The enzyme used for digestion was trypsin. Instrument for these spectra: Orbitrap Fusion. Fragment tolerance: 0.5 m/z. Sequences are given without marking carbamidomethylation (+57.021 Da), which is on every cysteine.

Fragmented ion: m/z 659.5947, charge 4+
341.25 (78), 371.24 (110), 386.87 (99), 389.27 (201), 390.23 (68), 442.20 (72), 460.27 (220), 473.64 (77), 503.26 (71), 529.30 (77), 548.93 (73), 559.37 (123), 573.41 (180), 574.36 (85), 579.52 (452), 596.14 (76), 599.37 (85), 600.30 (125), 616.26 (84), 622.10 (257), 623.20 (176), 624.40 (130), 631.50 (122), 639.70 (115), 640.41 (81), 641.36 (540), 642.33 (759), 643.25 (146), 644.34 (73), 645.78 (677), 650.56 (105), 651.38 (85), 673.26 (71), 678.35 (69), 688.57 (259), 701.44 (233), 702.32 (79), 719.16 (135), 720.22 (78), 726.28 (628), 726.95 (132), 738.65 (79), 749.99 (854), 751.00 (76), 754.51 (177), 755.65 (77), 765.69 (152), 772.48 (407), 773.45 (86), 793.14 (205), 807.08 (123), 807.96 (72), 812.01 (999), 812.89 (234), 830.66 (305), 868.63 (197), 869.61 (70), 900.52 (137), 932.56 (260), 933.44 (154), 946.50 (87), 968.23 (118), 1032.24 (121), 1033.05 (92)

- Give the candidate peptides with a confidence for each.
  KLDGEASDLHEQIADLQAQIAELK (near certain, 99%)

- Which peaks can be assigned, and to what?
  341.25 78 none
371.24 110 y_3-H2O
386.87 99 y_7++
389.27 201 y_3
390.23 68 y_3 13C
442.20 72 none
460.27 220 y_4
473.64 77 none
503.26 71 none
529.30 77 none
548.93 73 none
559.37 123 none
573.41 180 y_5
574.36 85 y_5 13C
579.52 452 b_16+++
596.14 76 none
599.37 85 none
600.30 125 none
616.26 84 none
622.10 257 none
623.20 176 none
624.40 130 none
631.50 122 none
639.70 115 none
640.41 81 none
641.36 540 none
642.33 759 none
643.25 146 none
644.34 73 none
645.78 677 y_17+++ or b_18+++
650.56 105 none
651.38 85 none
673.26 71 none
678.35 69 none
688.57 259 none
701.44 233 y_6
702.32 79 y_6 13C
719.16 135 b_13++
720.22 78 none
726.28 628 b_20+++
726.95 132 none
738.65 79 none
749.99 854 b_21+++
751.00 76 none
754.51 177 b_14++ or y_7-H2O
755.65 77 none
765.69 152 none
772.48 407 y_7
773.45 86 y_7 13C
793.14 205 none
807.08 123 none
807.96 72 none
812.01 999 b_15++
812.89 234 none
830.66 305 none
868.63 197 b_16++
869.61 70 none
900.52 137 y_8
932.56 260 b_17++
933.44 154 none
946.50 87 none
968.23 118 y_17++ or b_18++
1032.24 121 b_19++
1033.05 92 none

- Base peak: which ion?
  m/z 812.01 is due to b_15++, that is, the first 15 residues (KLDGEASDLHEQIAD), charge 2+.

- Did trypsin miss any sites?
  Missed after K1; count 1.